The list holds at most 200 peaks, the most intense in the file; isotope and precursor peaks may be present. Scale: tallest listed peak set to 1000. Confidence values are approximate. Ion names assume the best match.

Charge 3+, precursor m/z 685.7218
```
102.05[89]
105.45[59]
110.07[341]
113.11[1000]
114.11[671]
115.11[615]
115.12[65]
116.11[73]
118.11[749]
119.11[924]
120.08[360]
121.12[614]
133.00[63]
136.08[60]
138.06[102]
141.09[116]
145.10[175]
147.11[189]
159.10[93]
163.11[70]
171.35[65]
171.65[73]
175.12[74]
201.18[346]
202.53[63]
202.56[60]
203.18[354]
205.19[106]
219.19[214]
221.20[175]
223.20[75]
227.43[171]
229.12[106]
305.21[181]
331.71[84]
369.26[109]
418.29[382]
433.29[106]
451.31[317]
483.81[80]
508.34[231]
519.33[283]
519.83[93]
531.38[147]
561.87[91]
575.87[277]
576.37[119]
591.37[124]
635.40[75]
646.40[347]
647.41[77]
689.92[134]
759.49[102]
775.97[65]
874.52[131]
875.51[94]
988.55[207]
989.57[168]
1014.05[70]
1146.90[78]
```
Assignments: 113.11 tag reporter, 114.11 tag reporter, 115.11 tag reporter, 115.12 tag reporter, 116.11 tag reporter, 118.11 tag reporter, 119.11 tag reporter, 121.12 tag reporter, 305.21 intact tag, 418.29 b1, 451.31 y1, 508.34 y2, 531.38 b2, 591.37 y3-CH4SO, 646.40 b3, 759.49 b4, 874.52 b5, 988.55 b6
Assignment: (+304.21)-ILDIDNIDLAM(+15.99)GK(+304.21) (prob. 0.99)
Formula: C76[13C]14H155N21[15N]2O28S | Monoisotopic mass: 2054.1543 Da | Matched intensity: 55% | Backbone bonds with an ion: 8 of 12

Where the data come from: Species sampled: Capra hircus. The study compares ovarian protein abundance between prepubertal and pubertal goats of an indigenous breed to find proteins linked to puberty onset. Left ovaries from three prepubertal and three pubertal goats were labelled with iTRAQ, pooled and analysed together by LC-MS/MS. Sample details: strain: Anhui white goat; material: ovary; itraq mix: prepubertal and pubertal ovaries. Enzymatic digestion was performed using trypsin. Measurements were performed with Q Exactive HF as the instrument.